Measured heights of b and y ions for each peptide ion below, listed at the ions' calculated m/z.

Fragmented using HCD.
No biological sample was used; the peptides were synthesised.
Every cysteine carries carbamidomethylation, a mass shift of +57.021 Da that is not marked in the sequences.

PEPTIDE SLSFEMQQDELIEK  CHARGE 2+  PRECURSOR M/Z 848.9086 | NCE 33
[147.113,60] (y1)
[201.123,100] (b2)
[276.155,43] (y2)
[288.155,52] (b3)
[389.239,27] (y3)
[502.324,34] (y4)
[631.366,20] (y5)
[746.393,28] (y6)
[874.452,45] (y7)
[1002.510,28] (y8)
[1133.551,67] (y9)
[1262.593,34] (y10)

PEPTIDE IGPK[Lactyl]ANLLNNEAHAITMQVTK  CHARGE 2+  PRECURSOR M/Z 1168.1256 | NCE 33
[147.113,88] (y1)
[248.160,49] (y2)
[347.229,58] (y3)
[468.282,44] (b4)
[475.287,43] (y4)
[539.319,55] (b5)
[606.328,51] (y5)
[653.362,59] (b6)
[707.376,100] (y6)
[820.460,44] (y7)
[891.497,44] (y8)
[1099.593,52] (y10)
[1456.721,84] (y13)
[1569.805,73] (y14)

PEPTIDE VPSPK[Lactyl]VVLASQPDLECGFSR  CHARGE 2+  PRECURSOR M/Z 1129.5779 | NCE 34
[175.119,100] (y1)
[197.128,32] (b2)
[262.151,17] (y2)
[284.160,37] (b3)
[581.329,63] (b5)
[680.398,73] (b6)
[779.466,25] (b7)

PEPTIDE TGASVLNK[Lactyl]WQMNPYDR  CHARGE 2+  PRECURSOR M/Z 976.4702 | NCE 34
[159.076,21] (b2)
[175.119,50] (y1)
[230.114,18] (b3)
[290.146,6] (y2)
[317.146,15] (b4)
[416.214,12] (b5)
[422.232,6] (b8²⁺)
[453.209,5] (y3)
[529.298,8] (b6)
[550.262,75] (y4)
[643.341,2] (b7)
[664.305,37] (y5)
[795.345,40] (y6)
[843.457,11] (b8)
[923.404,49] (y7)
[1029.536,2] (b9)
[1109.483,100] (y8)
[1157.595,2] (b10)
[1309.599,38] (y9)
[1423.642,73] (y10)
[1536.726,50] (y11)
[1635.795,7] (y12)
[1722.827,3] (y13)

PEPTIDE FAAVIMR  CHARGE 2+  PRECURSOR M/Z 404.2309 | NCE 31
[175.119,40] (y1)
[219.113,44] (b2)
[259.660,2] (y4²⁺)
[290.150,14] (b3)
[306.159,8] (y2)
[330.697,1] (y6²⁺)
[389.218,1] (b4)
[419.243,31] (y3)
[502.302,1] (b5)
[518.312,28] (y4)
[589.349,100] (y5)
[660.386,46] (y6)

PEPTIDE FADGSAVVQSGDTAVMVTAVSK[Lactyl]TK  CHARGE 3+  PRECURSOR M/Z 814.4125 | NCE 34
[147.113,25] (y1)
[219.113,14] (b2)
[248.160,26] (y2)
[334.140,12] (b3)
[391.161,7] (b4)
[448.277,33] (y3)
[478.193,8] (b5)
[535.309,74] (y4)
[549.230,14] (b6)
[634.377,53] (y5)
[648.299,31] (b7)
[705.414,60] (y6)
[747.367,18] (b8)
[806.462,100] (y7)
[875.426,9] (b9)
[905.530,45] (y8)
[962.458,8] (b10)
[1036.571,51] (y9)
[1134.506,8] (b12)
[1135.639,20] (y10)
[1206.676,6] (y11)
[1235.554,7] (b13)
[1306.591,15] (b14)
[1405.659,9] (b15)

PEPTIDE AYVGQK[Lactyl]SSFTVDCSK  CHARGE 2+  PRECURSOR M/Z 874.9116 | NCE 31
[147.113,9] (y1)
[234.145,19] (y2)
[235.108,100] (b2)
[334.176,15] (b3)
[391.198,8] (b4)
[394.175,1] (y3)
[428.697,2] (y7²⁺)
[447.222,1] (b8²⁺)
[519.256,4] (b5)
[520.756,1] (b9²⁺)
[615.787,3] (y10²⁺)
[708.327,1] (y12²⁺)
[719.372,3] (b6)
[806.404,1] (b7)
[1040.505,5] (b9)
[1355.648,1] (b12)

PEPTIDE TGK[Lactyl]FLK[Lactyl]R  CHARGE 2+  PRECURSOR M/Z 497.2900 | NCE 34
[159.076,8] (b2)
[175.119,26] (y1)
[318.197,1] (y4²⁺)
[359.193,26] (b3)
[375.235,16] (y2)
[418.255,7] (y5²⁺)
[446.766,1] (y6²⁺)
[488.319,34] (y3)
[506.261,2] (b4)
[635.388,100] (y4)
[835.504,19] (y5)
[892.525,22] (y6)

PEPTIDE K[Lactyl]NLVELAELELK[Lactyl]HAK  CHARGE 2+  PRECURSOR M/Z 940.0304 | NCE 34
[147.113,20] (y1)
[218.150,8] (y2)
[315.166,83] (b2)
[355.209,31] (y3)
[428.250,100] (b3)
[527.319,9] (b4)
[555.325,31] (y4)
[656.361,7] (b5)
[668.409,18] (y5)
[726.409,12] (y12²⁺)
[797.452,12] (y6)
[831.459,8] (b13²⁺)
[910.536,23] (y7)
[1039.578,15] (y8)
[1110.615,54] (y9)
[1223.699,33] (y10)
[1352.742,48] (y11)
[1451.810,32] (y12)
[1564.895,25] (y13)

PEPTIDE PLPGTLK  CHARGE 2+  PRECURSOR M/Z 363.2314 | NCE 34
[147.113,100] (y1)
[211.144,29] (b2)
[258.163,11] (y5²⁺)
[260.197,18] (y2)
[361.245,10] (y3)
[418.266,16] (y4)
[515.319,60] (y5)
[579.350,5] (b6)
[628.403,5] (y6)